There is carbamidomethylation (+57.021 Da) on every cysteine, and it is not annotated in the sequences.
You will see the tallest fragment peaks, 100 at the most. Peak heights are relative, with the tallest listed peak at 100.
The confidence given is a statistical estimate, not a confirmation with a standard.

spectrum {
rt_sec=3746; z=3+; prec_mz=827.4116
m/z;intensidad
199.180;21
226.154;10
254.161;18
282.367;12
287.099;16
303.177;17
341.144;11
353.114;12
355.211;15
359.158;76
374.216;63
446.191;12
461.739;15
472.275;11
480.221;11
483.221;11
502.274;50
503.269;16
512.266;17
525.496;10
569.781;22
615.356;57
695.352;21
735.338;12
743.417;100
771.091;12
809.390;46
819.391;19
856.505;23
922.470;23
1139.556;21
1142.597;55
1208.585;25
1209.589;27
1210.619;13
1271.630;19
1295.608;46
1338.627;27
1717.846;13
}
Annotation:
- 303.177: y(2) +QR
- 374.216: y(3) +A
- 502.274: y(4) +Q
- 615.356: y(5) +L
- 743.417: y(6) +Q
- 856.505: y(7) +I
- 1142.597: y(10) +N[+0.9840]GN
- 1271.630: y(11) +E
- 254.161: b(2) +RP
- 355.211: b(3) +T
- 695.352: b(6) +PQD
- 809.390: b(7) +N
- 922.470: b(8) +L
- 461.739: b(8)++
- 512.266: b(9)++ +T
- 569.781: b(10)++ +D
- 1209.589: b(11) +A
- 1338.627: b(12) +E
- 503.269: b(9)-H2O++
- 287.099: internal-N[+0.9840]GN
- 341.144: internal-PQD
ID: RPTPQDNLTDAEN[+0.9840]GNIQLQAQR
Chance of being right: 70%
Also possible: RPTPQDNLTDAENGN[+0.9840]IQLQAQR 30%
The peaks do not settle the modification site.
Protein match: E3 ubiquitin-protein ligase NEDD4 (NEDD4, P46934)
Position in protein: 640-661
Observed mass: 2479.213 Da

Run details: organism=Homo sapiens. Cultured erythroid cells from cord blood progenitors sampled over days of differentiation; protein digestion with strong cation exchange fractionation into 4 fractions; LC-MS/MS on Q Exactive, label-free quantification. Sample conditions: strain: UT-7; material: cultured cells; fraction: SCX fraction 3; method: Q Exactive, label-free. Protease: trypsin. Fragmentation was carried out by HCD.